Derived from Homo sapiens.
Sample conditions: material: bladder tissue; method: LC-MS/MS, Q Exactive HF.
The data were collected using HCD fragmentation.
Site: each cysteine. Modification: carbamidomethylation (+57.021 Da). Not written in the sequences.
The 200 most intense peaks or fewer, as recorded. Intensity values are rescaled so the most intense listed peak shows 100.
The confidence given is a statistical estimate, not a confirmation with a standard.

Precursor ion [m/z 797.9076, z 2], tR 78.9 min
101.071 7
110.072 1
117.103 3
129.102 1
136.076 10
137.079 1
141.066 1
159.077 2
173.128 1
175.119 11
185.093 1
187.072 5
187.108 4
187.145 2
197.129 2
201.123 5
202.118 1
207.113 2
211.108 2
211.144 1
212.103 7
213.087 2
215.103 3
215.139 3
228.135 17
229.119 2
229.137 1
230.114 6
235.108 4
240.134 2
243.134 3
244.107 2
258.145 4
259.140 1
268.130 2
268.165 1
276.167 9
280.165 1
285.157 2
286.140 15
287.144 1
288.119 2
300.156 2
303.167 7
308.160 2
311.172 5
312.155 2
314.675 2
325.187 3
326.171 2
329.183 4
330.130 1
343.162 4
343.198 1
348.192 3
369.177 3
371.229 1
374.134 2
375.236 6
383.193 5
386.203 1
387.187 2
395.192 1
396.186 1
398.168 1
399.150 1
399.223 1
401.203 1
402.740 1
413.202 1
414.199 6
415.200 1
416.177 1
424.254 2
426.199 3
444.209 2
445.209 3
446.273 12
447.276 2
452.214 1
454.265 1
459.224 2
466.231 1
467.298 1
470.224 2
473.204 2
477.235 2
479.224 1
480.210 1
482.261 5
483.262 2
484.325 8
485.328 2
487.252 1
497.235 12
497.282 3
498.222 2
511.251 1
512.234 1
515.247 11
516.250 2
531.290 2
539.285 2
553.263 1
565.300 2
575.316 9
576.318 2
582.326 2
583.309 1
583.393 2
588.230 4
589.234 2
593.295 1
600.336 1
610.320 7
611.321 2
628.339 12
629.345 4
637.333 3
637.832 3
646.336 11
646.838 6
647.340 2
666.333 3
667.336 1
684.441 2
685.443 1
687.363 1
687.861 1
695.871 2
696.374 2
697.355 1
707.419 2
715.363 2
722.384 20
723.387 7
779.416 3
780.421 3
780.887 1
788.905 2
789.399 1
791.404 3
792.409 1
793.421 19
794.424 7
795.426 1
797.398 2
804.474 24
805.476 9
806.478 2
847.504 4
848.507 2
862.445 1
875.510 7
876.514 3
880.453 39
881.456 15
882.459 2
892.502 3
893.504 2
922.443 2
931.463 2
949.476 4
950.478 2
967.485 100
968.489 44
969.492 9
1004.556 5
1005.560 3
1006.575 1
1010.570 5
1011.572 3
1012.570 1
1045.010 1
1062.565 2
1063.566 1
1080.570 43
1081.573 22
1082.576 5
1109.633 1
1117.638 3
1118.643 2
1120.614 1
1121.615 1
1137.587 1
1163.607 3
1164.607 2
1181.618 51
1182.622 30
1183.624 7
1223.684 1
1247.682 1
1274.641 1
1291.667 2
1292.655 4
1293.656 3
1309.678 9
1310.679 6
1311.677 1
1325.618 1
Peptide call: ADVQTLSSAFEAVTR (confident, 99%)
Mods: none | Formula: C68H111N19O25 | Calculated mass: 1593.7999 Da | Mass error: +0.5 ppm | Matched intensity: 70% | Cleavages seen: 13 of 14 | Protein match: Membrane-associated phosphatidylinositol transfer protein 1 (PITPNM1, O00562) | Protein positions: 451-465 | Protein's organism: Homo sapiens | Observed mass: 1593.801 Da | Order taken from the database: A1-D2
Peak assignments: imm. Q (101.07) | a2 (159.08) | LS-CO internal (173.13) | y1 (175.12) | b2 (187.07) | DV-CO internal (187.11) | TL-CO internal (187.15) | TL-H2O internal (197.13) | LS internal (201.12) | QT-CO internal (202.12) | QT-H2O internal (212.10) | DV internal (215.10) | TL internal (215.14) | VQ internal (228.14) | VQ internal isotope (229.14) | QT internal (230.11) | a3 (258.15) | y2-NH3 (259.14) | b3-H2O (268.13) | y2 (276.17) | b3 (286.14) | b3 isotope (287.14) | EAV internal (300.16) | VQT-H2O internal (311.17) | QTL-H2O internal (325.19) | VQT internal (329.18) | DVQ internal (343.16) | QTL internal (343.20) | y3 (375.24) | a4 (386.20) | b4-H2O (396.19) | EAVT internal (401.20) | b4 (414.20) | b4 isotope (415.20) | DVQT internal (444.21) | y4 (446.27) | y4 isotope (447.28) | a5 (487.25) | b5-H2O (497.24) | b5-NH3 (498.22) | b5 (515.25) | b5 isotope (516.25) | y5 (575.32) | y5 isotope (576.32) | b6-H2O (610.32) | b6-H2O isotope (611.32) | y12-H2O++ (646.34) | y12-H2O++ isotope (646.84) | y12-H2O++ 2nd isotope (647.34) | a7 (687.36) | y13-H2O++ (695.87) | y13-H2O++ isotope (696.37) | b7-H2O (697.36) | b7 (715.36) | y6 (722.38) | y6 isotope (723.39) | parent-H2O++ (788.91) | parent-H2O++ isotope (789.40) | y7 (793.42) | y7 isotope (794.42) | y7 2nd isotope (795.43) | y8-H2O (862.45) | y8 (880.45) | y8 isotope (881.46) | y8 2nd isotope (882.46) | y9-H2O (949.48) | y9-H2O isotope (950.48) | y9 (967.49) | y9 isotope (968.49) | y9 2nd isotope (969.49) | y10-H2O (1062.57) | y10-H2O isotope (1063.57) | y10 (1080.57) | y10 isotope (1081.57) | y10 2nd isotope (1082.58) | y11-H2O (1163.61) | y11-H2O isotope (1164.61) | y11 (1181.62) | y11 isotope (1182.62) | y11 2nd isotope (1183.62) | y12-H2O (1291.67) | y12-NH3 (1292.66) | y12-NH3 isotope (1293.66) | y12 (1309.68) | y12 isotope (1310.68) | y12 2nd isotope (1311.68)